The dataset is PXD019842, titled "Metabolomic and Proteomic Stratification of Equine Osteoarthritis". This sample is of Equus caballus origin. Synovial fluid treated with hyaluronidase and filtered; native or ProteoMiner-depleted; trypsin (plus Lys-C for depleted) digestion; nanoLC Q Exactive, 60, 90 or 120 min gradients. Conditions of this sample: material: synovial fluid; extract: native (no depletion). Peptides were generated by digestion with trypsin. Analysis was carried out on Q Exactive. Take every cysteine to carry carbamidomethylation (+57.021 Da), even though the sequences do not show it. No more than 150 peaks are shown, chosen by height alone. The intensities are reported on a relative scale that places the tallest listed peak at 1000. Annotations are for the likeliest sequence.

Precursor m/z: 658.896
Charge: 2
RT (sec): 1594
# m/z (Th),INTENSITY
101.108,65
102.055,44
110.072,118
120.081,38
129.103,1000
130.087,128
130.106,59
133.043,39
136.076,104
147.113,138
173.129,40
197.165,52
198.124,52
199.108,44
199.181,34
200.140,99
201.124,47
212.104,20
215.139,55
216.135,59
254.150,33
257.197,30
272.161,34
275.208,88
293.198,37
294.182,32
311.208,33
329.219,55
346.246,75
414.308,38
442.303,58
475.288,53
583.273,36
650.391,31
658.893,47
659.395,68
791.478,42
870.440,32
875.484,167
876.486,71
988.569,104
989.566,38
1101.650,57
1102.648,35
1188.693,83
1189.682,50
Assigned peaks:
m/z 147.11: y1 +K
m/z 275.21: y2 +K
m/z 346.25: y3 +A
m/z 475.29: y4 +E
m/z 875.48: y8
m/z 988.57: y9 +L
m/z 1101.65: y10 +L
m/z 1188.69: y11 +S
m/z 216.14: b2 +KS
m/z 329.22: b3 +L
m/z 442.30: b4 +L
m/z 129.10: y1-H2O
m/z 130.09: y1-NH3
m/z 257.20: y2-H2O
m/z 198.12: b2-H2O
m/z 199.11: b2-NH3
m/z 311.21: b3-H2O
m/z 101.11: a1
m/z 414.31: a4
m/z 658.89: parent 2+
m/z 254.15: internal LGT-H2O
m/z 272.16: internal LGT
m/z 102.06: imm E
m/z 130.11: y1-H2O M+1
m/z 659.40: parent 2+ M+1
m/z 876.49: y8 M+1
m/z 989.57: y9 M+1
m/z 1102.65: y10 M+1
Proposed sequence: KSLLGTLEEAKK
How sure: high
Elemental formula: C58H105N15O19; Intensity explained: 75%; Bond coverage: 8 of 11; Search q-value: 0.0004; From protein: Clusterin (CLU, Q29482); Position in protein: 67-78; Residues whose order the peaks leave open: G5-E8